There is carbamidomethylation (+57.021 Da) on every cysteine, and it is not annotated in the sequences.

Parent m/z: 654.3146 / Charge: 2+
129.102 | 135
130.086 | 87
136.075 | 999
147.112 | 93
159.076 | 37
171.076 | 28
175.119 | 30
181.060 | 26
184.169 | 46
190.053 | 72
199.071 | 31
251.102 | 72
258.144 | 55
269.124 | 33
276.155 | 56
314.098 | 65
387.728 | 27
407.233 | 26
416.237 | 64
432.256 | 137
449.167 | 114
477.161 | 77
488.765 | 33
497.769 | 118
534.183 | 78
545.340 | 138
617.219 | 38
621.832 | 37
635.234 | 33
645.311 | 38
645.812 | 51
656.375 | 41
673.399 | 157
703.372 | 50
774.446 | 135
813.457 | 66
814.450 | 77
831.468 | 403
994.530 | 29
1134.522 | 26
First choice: (-17.03)-QSDYGTQLREK
Confidence: firm
Intensity explained: 89% | Backbone bonds with an ion: 9 of 10 | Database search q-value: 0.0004
Annotation:
129.102 → y1-H2O
130.086 → y1-NH3
136.075 → imm Y
147.112 → y1
159.076 → int. GT
171.076 → a2
181.060 → b2-H2O
199.071 → b2
258.144 → y2-H2O
276.155 → y2
314.098 → b3
387.728 → y6++
407.233 → y7-H2O++
416.237 → y7++
432.256 → y3
449.167 → a4
477.161 → b4
488.765 → y8-H2O++
497.769 → y8++
534.183 → b5
545.340 → y4
617.219 → b6-H2O
635.234 → b6
645.311 → parent-H2O++
645.812 → parent-H2O++ M+1
656.375 → y5-NH3
673.399 → y5
774.446 → y6
813.457 → y7-H2O
831.468 → y7
994.530 → y8

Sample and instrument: The sample was digested using trypsin. Tandem mass spectra were obtained on Orbitrap Fusion Lumos by means of HCD fragmentation.